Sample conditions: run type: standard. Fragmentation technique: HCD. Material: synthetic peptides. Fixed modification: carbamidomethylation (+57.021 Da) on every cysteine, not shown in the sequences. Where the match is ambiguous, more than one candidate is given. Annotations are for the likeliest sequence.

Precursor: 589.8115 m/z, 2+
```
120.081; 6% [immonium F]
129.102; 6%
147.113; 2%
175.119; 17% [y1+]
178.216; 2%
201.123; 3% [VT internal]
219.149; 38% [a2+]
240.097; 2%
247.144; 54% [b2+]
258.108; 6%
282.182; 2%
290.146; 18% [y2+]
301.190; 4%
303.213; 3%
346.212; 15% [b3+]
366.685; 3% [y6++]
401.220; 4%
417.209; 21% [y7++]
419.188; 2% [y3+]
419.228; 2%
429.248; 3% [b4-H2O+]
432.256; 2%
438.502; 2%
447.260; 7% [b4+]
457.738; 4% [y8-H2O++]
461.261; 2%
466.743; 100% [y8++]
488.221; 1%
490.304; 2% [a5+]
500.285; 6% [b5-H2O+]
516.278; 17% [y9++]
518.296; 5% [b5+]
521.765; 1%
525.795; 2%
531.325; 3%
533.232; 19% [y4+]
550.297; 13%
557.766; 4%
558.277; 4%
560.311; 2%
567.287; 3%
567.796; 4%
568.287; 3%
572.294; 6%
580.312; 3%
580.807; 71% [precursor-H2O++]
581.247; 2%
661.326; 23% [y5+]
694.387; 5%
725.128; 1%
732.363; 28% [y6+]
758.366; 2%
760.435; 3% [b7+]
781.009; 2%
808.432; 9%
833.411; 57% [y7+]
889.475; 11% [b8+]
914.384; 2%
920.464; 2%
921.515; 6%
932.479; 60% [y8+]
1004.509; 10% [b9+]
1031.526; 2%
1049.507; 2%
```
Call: FVVTAKNEDR
How sure: firm
Other contenders: none
Modified residues: none
Formula: C51H83N15O17
Calculated monoisotopic mass: 1177.6091 Da
Precursor error: -0.6 ppm
Cleavages seen: 9 of 9
Observed mass: 1177.608 Da
Residues whose order the peaks leave open: none